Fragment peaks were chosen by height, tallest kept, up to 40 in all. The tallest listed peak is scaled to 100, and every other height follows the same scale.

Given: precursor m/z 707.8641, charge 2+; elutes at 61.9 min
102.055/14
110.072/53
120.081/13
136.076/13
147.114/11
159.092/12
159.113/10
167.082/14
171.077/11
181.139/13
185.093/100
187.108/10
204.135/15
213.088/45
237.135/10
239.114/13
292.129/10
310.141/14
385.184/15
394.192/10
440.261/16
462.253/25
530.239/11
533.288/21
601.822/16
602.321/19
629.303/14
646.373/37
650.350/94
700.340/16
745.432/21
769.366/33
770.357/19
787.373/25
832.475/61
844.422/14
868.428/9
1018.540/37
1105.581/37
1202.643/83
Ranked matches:
- DPPSWSVLAGHSR(+6), 99%
Modified residues: a heavy SILAC label on R13; Formula: C56[13C]6H93N19O19; Precursor error: +2.8 ppm; Bond coverage: 10 of 12; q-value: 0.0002; Measured neutral mass: 1413.714 Da
Fragment annotation:
  110.072 immonium H
  159.092 immonium W
  159.113 internal SV-CO
  181.139 y_1
  185.093 a_2
  187.108 internal SV
  213.088 b_2
  292.129 b_3-H2O
  310.141 b_3
  462.253 y_4
  533.288 y_5
  601.822 y_11++
  602.321 y_11++ iso1
  646.373 y_6
  650.350 y_12++
  745.432 y_7
  769.366 b_7
  832.475 y_8
  1018.540 y_9
  1105.581 y_10
  1202.643 y_11

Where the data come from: This one is from Homo sapiens. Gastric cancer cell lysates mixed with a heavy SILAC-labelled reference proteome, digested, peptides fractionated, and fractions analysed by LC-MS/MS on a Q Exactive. The proteins underwent trypsin digestion. Instrument and fragmentation method: Q Exactive, HCD.